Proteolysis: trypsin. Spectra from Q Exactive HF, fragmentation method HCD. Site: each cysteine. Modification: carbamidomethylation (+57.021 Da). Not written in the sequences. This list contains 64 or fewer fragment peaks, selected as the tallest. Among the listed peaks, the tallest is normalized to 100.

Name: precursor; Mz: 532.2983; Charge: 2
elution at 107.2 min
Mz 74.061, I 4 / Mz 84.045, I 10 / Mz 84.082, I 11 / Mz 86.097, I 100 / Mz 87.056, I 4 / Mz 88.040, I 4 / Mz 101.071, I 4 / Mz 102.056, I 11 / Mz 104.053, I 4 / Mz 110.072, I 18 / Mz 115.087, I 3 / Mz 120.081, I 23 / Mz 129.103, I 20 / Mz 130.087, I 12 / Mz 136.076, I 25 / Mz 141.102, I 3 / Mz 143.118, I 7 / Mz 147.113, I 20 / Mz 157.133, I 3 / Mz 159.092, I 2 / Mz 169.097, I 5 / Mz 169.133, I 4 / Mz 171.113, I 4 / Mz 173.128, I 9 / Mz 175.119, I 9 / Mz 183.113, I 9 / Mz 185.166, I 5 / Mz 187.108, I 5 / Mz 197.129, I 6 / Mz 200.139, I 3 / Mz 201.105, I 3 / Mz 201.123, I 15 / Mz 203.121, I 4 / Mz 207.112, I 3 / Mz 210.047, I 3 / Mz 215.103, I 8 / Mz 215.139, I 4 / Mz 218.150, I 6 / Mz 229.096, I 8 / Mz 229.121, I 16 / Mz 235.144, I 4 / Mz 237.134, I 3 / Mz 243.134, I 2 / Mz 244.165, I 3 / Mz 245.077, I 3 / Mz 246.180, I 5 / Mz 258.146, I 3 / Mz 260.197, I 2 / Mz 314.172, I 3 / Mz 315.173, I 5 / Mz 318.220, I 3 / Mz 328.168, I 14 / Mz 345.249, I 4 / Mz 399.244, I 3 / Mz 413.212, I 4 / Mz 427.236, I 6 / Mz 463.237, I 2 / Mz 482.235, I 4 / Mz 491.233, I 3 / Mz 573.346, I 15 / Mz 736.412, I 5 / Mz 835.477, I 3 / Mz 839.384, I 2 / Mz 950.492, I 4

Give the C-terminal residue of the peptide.
It is lysine (K).

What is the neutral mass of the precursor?
Neutral mass: 1062.582 Da; formula: (m/z − 1.00728) × 2.

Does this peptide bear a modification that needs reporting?
None.

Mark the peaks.
147.11 y1, 246.18 y2, 345.25 y3, 573.35 y5, 736.41 y6, 835.48 y7, 950.49 y8, 229.12 b2, 129.10 y1-H2O, 130.09 y1-NH3, 201.12 a2, 187.11 internal DV-CO, 215.10 internal DV, 328.17 internal PMV, 427.24 internal PMVV, 491.23 internal VYPM, 84.08 imm(K-NH3), 86.10 imm(L/I), 88.04 imm(D), 104.05 imm(M), 136.08 imm(Y)

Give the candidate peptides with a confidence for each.
* IDVYPMVVK - 0.99

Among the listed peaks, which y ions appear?
y1, y2, y3, y5, y6, y7 and y8.